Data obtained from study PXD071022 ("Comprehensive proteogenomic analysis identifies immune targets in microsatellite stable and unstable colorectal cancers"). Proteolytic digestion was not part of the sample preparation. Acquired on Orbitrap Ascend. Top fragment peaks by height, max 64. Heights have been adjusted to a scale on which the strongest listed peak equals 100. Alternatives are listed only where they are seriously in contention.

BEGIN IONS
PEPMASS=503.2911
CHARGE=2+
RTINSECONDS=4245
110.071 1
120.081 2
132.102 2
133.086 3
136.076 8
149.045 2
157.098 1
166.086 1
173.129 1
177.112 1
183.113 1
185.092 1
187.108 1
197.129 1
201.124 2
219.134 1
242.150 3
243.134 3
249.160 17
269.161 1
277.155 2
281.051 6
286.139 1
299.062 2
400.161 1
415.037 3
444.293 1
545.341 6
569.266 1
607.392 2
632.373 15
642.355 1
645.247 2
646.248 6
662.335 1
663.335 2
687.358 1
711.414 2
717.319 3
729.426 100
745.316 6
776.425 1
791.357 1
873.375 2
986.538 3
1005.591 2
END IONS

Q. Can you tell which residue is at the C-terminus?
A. Residue: leucine or isoleucine (L/I).

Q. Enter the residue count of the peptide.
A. It has 9 residues.

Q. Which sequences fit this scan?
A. YIPSGIRSL
ID confidence: 99%

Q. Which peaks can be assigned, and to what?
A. y(1) (132.102) | immonium Y (136.076) | internal-PS-CO (157.098) | internal-PS (185.092) | y(2)-H2O (201.124) | y(2) (219.134) | a(2) (249.160) | b(2) (277.155) | y(5) (545.341) | y(6) (632.373) | y(7)-H2O (711.414) | y(7) (729.426)

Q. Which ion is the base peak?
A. Assignment for m/z 729.426: y(7), i.e. the last 7 residues (PSGIRSL), charge 1+.

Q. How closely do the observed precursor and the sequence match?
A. Expected m/z 503.2900; deviation +2.2 ppm.

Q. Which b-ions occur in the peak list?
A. b2.